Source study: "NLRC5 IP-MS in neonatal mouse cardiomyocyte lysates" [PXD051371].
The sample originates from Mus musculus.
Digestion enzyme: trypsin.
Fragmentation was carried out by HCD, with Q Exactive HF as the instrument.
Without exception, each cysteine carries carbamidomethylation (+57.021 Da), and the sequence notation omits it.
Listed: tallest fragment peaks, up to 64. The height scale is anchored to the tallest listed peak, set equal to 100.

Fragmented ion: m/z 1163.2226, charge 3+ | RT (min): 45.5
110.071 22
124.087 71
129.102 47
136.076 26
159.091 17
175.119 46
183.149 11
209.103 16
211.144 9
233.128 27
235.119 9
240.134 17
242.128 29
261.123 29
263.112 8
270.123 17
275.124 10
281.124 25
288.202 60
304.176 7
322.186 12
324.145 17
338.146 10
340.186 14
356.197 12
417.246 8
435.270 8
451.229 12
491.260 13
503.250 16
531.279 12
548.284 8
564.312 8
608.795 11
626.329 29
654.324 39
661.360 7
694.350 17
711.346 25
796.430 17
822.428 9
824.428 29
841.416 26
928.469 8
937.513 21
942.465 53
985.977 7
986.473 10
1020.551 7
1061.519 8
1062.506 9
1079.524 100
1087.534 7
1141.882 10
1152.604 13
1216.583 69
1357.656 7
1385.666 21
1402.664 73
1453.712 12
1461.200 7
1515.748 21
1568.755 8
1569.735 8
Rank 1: YPIE(me)HGIITNWDDM(ox)EKIWHHTFYNELR
Certainty: fair, 75%
Labelled peaks: [(110.071, "imm. H"), (136.076, "imm. Y"), (159.091, "imm. W"), (175.119, "y1"), (183.149, "PI-CO internal"), (211.144, "PI internal"), (233.128, "a2"), (261.123, "b2"), (263.112, "E(me)H-H2O internal"), (275.124, "HH internal"), (281.124, "E(me)H internal"), (288.202, "y2"), (324.145, "WH internal"), (338.146, "E(me)HG internal"), (356.197, "b3-H2O"), (417.246, "y3"), (451.229, "IE(me)HG internal"), (491.260, "PIE(me)H internal"), (548.284, "PIE(me)HG internal"), (608.795, "y9^2"), (626.329, "a5"), (654.324, "b5"), (694.350, "y5"), (711.346, "b6"), (796.430, "a7"), (822.428, "y12^2"), (824.428, "b7"), (841.416, "y6"), (937.513, "b8"), (942.465, "y7"), (1020.551, "b9-H2O"), (1061.519, "y8-H2O"), (1062.506, "y8-NH3"), (1079.524, "y8"), (1141.882, "precursor-CH4SO^3"), (1152.604, "b10"), (1216.583, "y9"), (1402.664, "y10"), (1453.712, "b12"), (1515.748, "y11")]